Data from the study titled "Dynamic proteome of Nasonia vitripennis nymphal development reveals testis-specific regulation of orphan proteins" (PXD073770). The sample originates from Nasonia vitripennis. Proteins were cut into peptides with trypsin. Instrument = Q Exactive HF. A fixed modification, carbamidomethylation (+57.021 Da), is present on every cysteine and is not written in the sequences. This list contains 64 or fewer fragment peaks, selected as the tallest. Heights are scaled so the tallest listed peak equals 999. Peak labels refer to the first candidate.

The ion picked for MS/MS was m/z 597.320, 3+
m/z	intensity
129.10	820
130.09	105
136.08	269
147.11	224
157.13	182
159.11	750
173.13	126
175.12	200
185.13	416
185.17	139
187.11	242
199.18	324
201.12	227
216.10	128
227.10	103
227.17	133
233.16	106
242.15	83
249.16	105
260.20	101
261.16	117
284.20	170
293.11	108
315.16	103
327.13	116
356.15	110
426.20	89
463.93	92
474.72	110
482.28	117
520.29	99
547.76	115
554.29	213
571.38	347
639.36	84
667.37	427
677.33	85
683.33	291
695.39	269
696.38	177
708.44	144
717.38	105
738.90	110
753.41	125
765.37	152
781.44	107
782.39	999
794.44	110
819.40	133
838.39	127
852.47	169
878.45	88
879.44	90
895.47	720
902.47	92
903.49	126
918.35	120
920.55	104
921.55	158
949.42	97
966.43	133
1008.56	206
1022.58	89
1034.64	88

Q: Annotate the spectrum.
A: y1 +R 175.12; y4 +GHI 482.28; y6 +AN 667.37; y13^2+ 717.38; y14^2+ +K 781.44; b6 683.33; b7 +V 782.39; b8 +L 895.47; b9 +L 1008.56; b7-NH3 765.37; b8-NH3 878.45; a2 201.12; int(PDN) 327.13; int(PDNV) 426.20

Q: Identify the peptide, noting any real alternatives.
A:
1. DIKPDNVLLDANGHIR	0.90

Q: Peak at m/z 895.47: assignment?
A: m/z 895.47 is identified as b8, representing the first 8 residues (DIKPDNVL), charge 1+.

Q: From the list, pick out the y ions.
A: y1, y4, y6, y13 and y14.

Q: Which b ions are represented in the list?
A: b6, b7, b8 and b9.